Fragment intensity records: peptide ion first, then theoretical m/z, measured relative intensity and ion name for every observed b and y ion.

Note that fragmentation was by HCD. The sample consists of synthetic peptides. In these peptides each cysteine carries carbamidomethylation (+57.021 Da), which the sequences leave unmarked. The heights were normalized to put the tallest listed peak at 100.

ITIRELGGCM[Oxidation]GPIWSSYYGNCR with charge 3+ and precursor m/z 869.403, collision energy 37
175.119	50	y1
215.139	29	b2
335.142	12	y5 2+
335.150	12	y2
449.193	10	y3
506.214	40	y4
613.367	17	b5
669.277	49	y5
726.451	13	b6
783.472	16	b7
832.341	26	y6
840.494	36	b8
919.373	51	y7
1000.524	13	b9
1006.405	100	y8
1147.560	9	b10
1192.484	64	y9
1204.581	32	b11

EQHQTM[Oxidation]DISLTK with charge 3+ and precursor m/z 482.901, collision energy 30
147.113	24	y1
224.642	1	y4 2+
248.160	48	y2
258.108	1	b2
281.184	1	y5 2+
312.640	1	b5 2+
361.245	16	y3
395.167	4	b3
412.215	1	y7 2+
443.672	3	b7 2+
448.277	100	y4
523.226	5	b4
543.730	1	b9 2+
561.361	26	y5
595.298	4	y10 2+
624.274	5	b5
676.388	50	y6
771.309	1	b6
823.423	7	y7
886.336	9	b7

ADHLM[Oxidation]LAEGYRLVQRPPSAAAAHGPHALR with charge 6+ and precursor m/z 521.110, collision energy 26
175.119	10	y1
180.124	5	y3 2+
187.071	6	b2
219.111	4	b4 2+
248.653	4	y4 2+
263.149	14	y7 3+
286.828	14	y8 3+
288.203	7	y2
292.628	42	b5 2+
297.180	11	y5 2+
310.507	27	y9 3+
324.130	29	b3
325.690	40	y6 2+
334.186	34	y10 3+
349.171	36	b6 2+
357.865	6	y11 3+
359.240	22	y3
384.689	41	b7 2+
394.220	72	y7 2+
429.738	46	y8 2+
437.214	18	b4
449.210	6	b8 2+
451.578	13	y14 3+
465.257	100	y9 2+
496.299	3	y4
500.775	50	y10 2+
536.294	14	y11 2+
546.297	24	y16 3+
579.320	14	y17 3+
584.250	78	b5
593.352	18	y5
622.993	5	b16 3+
628.336	6	y13 2+
650.373	24	y6
676.863	8	y14 2+
684.355	25	b18 3+
697.334	46	b6
708.034	59	b19 3+
731.713	36	b20 3+
755.392	23	b21 3+
768.371	9	b7
779.071	10	b22 3+
897.413	4	b8

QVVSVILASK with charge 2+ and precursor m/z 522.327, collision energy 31
147.113	10	y1
228.134	27	b2
234.145	20	y2
305.182	24	y3
327.203	5	b3
408.763	5	y8 2+
418.266	25	y4
531.350	46	y5
630.419	31	y6
717.451	100	y7
816.519	89	y8
915.587	4	y9

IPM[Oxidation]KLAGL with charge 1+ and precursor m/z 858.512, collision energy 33
211.144	23	b2
358.180	9	b3
486.274	100	b4
501.340	53	y5
599.359	76	b5
648.375	15	y6
670.396	64	b6
727.417	21	b7
745.428	76	y7

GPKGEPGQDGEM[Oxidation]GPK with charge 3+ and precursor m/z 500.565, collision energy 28
147.113	3	y1
155.081	11	b2
244.166	4	y2
283.176	7	b3
283.650	21	b6 2+
301.187	12	y3
312.161	39	b7 2+
317.647	3	y6 2+
340.198	3	b4
375.160	13	y7 2+
376.190	40	b8 2+
433.704	19	b9 2+
439.190	9	y8 2+
448.222	14	y4
462.215	13	b10 2+
469.241	79	b5
516.227	15	y10 2+
566.293	4	b6
577.265	7	y5
600.253	29	b12 2+
623.315	49	b7
634.286	58	y6
673.306	11	y13 2+
749.313	100	y7
751.373	11	b8
877.372	6	y8

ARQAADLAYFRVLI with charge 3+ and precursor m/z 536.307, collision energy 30
132.102	23	y1
228.146	2	b2
245.186	6	y2
307.156	9	b6 2+
363.698	13	b7 2+
399.217	8	b8 2+
405.747	9	y6 2+
427.241	6	b4
498.278	8	b5
500.355	12	y4
613.305	99	b6
632.333	26	b11 2+
647.424	65	y5
681.867	32	b12 2+
726.389	52	b7
738.410	35	b13 2+
797.426	45	b8
810.487	100	y6
881.524	36	y7
960.490	3	b9

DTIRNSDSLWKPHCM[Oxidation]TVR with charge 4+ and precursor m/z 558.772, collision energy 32
175.119	18	y1
217.082	31	b2
274.187	4	y2
341.654	15	y5 2+
344.175	8	b6 2+
375.235	7	y3
401.688	9	b7 2+
410.184	14	y6 2+
410.867	17	y9 3+
445.204	16	b8 2+
448.562	14	y10 3+
458.710	82	y7 2+
477.573	48	y11 3+
486.267	5	b4
522.270	11	y4
522.758	35	y8 2+
544.926	5	y13 3+
600.310	14	b5
615.797	100	y9 2+
634.974	17	y15 3+
672.339	27	y10 2+
672.668	42	y16 3+
682.301	14	y5
687.342	13	b6
715.855	31	y11 2+
773.369	16	y12 2+
775.889	16	b13 2+
802.369	58	b7
889.401	63	b8
916.413	64	y7
1002.485	15	b9

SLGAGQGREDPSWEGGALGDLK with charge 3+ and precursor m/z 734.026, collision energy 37
147.113	51	y1
201.123	70	b2
258.145	76	b3
260.197	100	y2
329.182	5	b4
375.224	19	y3
386.203	3	b5
432.245	51	y4
514.262	2	b6
545.329	36	y5
571.283	5	b7
615.312	2	y12 2+
616.366	12	y6
671.313	1	b13 2+
673.388	17	y7
730.409	79	y8
828.374	5	b17 2+
843.908	3	y16 2+
856.427	3	b9
859.452	32	y9
907.937	2	y17 2+
936.448	6	y18 2+
971.454	50	b10
971.966	3	y19 2+
1000.477	15	y20 2+
1045.531	11	y10
1068.507	3	b11
1132.563	4	y11
1155.539	18	b12
1229.616	16	y12
1341.618	3	b13
1470.661	1	b14

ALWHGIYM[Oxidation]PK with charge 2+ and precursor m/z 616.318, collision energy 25
147.113	2	y1
185.128	6	b2
244.166	24	y2
283.148	23	b5 2+
371.208	6	b3
391.201	5	y3
431.218	76	y7 2+
508.267	28	b4
524.258	100	y8 2+
543.266	1	b9 2+
554.264	12	y4
565.288	7	b5
580.800	14	y9 2+
667.348	6	y5
678.372	9	b6
724.370	73	y6
841.436	6	b7
861.429	38	y7
988.471	23	b8
1047.508	13	y8
1085.524	2	b9